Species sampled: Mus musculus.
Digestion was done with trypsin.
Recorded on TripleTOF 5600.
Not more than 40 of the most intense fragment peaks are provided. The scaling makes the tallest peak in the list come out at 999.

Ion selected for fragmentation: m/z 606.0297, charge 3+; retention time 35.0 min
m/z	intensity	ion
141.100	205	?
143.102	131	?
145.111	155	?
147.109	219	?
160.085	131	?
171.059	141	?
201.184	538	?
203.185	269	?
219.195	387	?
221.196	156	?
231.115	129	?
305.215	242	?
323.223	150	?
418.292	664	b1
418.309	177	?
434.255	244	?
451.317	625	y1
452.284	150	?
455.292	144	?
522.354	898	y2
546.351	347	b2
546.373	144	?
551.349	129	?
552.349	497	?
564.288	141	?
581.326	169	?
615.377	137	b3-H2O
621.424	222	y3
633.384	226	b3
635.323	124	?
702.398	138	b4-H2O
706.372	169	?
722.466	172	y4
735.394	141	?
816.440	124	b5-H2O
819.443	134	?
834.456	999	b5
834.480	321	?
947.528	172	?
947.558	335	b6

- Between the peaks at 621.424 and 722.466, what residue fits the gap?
  They sit 101.042 apart, and that matches threonine (T) (residue mass 101.048).

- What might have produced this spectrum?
  [iTRAQ8plex]-LQSSNIFTVAK[iTRAQ8plex] (99%)

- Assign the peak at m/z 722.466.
  The annotation at m/z 722.466 is y4, which stands for the last 4 residues (TVAK), charge 1+.

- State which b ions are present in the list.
  b1, b2, b3, b5 and b6.